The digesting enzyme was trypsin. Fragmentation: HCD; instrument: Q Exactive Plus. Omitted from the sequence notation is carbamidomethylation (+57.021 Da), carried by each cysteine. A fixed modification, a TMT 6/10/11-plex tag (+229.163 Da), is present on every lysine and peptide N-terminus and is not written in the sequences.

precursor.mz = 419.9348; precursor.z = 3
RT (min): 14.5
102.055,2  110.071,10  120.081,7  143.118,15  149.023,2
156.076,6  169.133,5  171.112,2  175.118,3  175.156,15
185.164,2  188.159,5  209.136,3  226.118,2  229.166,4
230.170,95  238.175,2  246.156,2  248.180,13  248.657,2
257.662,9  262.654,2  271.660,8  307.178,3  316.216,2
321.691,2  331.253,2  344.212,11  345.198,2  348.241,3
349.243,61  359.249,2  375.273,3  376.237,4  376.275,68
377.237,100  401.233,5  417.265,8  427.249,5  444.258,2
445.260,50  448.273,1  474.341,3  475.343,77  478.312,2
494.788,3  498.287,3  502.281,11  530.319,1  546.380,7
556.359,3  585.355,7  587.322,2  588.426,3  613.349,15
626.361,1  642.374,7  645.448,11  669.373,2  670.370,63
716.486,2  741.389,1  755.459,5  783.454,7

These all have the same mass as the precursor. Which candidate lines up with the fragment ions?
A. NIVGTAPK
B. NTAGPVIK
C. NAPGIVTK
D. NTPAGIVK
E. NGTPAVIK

D.

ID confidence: 0.99
Annotation: 230.170 whole tag, 475.343 y2, 376.275 y1, 670.370 b5, 445.260 b2, 143.118 internal GI-CO, 613.349 b4, 344.212 b1, 645.448 y4, 417.265 a2, 783.454 b6, 585.355 a4, 642.374 a5, 427.249 b2-H2O, 755.459 a6, 588.426 y3, 716.486 y5, 238.175 y2++, 171.112 internal GI, 359.249 y1-NH3, 316.216 a1, 226.118 internal PAG